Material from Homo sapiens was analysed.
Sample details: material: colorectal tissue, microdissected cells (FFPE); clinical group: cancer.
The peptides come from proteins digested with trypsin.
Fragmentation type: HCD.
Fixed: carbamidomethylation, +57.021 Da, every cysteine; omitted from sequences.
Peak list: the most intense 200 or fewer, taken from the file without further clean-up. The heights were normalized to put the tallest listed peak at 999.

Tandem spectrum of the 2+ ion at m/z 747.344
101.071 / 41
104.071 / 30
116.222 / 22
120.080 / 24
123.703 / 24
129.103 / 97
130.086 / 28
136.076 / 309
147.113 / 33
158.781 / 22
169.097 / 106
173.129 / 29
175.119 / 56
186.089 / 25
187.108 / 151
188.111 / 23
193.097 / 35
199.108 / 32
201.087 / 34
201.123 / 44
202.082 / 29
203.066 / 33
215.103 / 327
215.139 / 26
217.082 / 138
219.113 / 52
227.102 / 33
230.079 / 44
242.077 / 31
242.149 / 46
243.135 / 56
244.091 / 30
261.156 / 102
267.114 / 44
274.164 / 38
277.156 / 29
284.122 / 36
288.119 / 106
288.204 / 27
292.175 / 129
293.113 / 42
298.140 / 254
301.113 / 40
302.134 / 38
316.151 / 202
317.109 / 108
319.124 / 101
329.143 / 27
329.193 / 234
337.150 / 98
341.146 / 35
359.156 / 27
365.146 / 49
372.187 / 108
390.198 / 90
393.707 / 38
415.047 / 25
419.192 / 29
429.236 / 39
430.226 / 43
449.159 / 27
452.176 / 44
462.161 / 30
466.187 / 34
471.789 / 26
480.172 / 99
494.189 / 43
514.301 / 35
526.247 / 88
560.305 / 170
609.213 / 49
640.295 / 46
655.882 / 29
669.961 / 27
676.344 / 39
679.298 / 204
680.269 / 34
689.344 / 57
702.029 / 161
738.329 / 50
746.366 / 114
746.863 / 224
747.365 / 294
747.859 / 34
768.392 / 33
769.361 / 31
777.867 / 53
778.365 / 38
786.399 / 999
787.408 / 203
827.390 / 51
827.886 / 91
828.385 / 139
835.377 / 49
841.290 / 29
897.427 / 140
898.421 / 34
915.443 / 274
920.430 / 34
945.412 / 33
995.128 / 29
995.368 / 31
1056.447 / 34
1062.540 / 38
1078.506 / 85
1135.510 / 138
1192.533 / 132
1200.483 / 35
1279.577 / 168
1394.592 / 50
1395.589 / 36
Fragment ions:
  147.113 y1
  261.156 y2
  390.198 y3
  560.305 y5
  689.344 y6
  786.399 y7
  393.707 y7 2+
  915.443 y8
  1078.506 y9
  1192.533 y11
  1279.577 y12
  640.295 y12 2+
  1394.592 y13
  215.103 b2
  302.134 b3
  359.156 b4
  129.103 y1-H2O
  130.086 y1-NH3
  372.187 y3-H2O
  768.392 y7-H2O
  897.427 y8-H2O
  284.122 b3-H2O
  341.146 b4-H2O
  187.108 a2
  738.329 p-H2O 2+
  199.108 internal EP-CO
  202.082 internal SGG
  203.066 internal DS
  215.139 internal LE-CO
  227.102 internal EP
  243.135 internal LE
  244.091 internal EN
  293.113 internal YE
  317.109 internal DSGG
  365.146 internal SGGY
  526.247 internal PEGLE
  136.076 imm Y
  188.111 a2 iso1
  787.408 y7 iso1
  1395.589 y13 iso1
Candidates, best first:
* VDSGGYEPEGLENK [very high]
Theoretical neutral mass: 1492.6682 Da; Explained intensity: 48%; Cleavages seen: 12 of 13; From protein: EMILIN-1 (EMILIN1, Q9Y6C2); Position in protein: 943-956; Organism: Homo sapiens; Order taken from the database: G10-L11